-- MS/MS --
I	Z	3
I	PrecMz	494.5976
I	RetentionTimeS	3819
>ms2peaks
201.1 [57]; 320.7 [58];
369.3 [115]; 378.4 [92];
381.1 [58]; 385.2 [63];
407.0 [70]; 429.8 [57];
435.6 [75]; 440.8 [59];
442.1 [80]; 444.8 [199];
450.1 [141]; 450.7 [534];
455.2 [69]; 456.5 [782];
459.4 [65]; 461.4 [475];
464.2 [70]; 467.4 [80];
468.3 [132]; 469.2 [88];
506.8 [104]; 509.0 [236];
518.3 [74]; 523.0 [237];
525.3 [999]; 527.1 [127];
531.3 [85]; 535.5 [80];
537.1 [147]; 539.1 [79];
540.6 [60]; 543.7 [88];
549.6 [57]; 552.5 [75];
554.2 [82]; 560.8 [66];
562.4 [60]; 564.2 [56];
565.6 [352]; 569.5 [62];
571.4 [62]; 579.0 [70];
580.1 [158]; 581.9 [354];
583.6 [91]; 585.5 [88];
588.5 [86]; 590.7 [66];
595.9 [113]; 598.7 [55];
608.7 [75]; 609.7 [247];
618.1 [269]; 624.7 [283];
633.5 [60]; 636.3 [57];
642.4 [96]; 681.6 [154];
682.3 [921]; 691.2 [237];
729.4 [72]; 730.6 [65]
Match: DLREKLGQMYKT (good, 95%)
Molecular formula: C64H108N18O20S
Calculated monoisotopic mass: 1480.7708 Da
Species: Schizosaccharomyces pombe
Explained peaks: 201.1 a2, 369.3 b6-H2O²⁺, 378.4 b6²⁺, 385.2 b3, 456.5 y11³⁺, 618.1 b10²⁺, 642.4 b5, 682.3 b11²⁺

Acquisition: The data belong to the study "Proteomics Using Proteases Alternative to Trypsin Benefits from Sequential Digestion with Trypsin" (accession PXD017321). Species: Schizosaccharomyces pombe OY26. Instrument = LTQ Orbitrap Elite; fragmentation = CID. Fragments were measured at unit resolution, so match them within 0.5 m/z.